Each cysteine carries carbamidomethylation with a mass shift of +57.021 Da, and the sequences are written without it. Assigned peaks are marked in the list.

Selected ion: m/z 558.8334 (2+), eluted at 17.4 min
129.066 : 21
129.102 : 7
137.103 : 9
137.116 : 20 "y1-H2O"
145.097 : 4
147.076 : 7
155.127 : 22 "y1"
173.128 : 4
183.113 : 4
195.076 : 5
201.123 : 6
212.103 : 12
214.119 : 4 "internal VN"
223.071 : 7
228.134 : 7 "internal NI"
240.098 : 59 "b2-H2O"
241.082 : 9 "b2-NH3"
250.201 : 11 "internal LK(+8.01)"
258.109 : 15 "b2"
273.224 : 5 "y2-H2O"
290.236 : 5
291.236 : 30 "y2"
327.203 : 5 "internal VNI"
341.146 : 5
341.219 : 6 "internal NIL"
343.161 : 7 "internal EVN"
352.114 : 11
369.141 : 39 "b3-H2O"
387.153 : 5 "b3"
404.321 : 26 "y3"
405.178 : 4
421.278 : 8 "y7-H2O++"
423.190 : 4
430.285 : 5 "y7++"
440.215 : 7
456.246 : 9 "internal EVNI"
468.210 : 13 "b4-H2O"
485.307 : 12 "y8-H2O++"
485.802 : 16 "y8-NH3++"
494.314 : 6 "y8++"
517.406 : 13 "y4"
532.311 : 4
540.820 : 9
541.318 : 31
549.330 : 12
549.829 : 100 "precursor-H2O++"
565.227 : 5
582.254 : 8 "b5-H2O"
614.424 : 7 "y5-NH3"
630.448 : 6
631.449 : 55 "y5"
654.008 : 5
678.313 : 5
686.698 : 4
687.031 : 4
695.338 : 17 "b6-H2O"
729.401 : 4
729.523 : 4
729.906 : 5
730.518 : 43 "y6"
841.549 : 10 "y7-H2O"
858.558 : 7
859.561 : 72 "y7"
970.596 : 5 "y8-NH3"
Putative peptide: EQEVNILK(+8.01)K(+8.01), very high
Modifications: a heavy SILAC label on K8 and a heavy SILAC label on K9
Formula: C36[13C]12H85N9[15N]4O16
Theoretical neutral mass: 1115.6521 Da
Matched intensity: 75%
Cleavages seen: 8 of 8
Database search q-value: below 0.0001
Source protein: Myosin-9 (MYH9, P35579)
Observed mass: 1115.652 Da

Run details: Material from Homo sapiens was analysed. Sample conditions: strain: PC-3; material: cells; extract: streptavidin pull-down of APEX-biotinylated proteins; silac mix: light empty-vector APEX control and heavy APEX-G3BP1. Proteolysis: trypsin. Note that the data were acquired on Orbitrap Fusion Lumos with HCD fragmentation.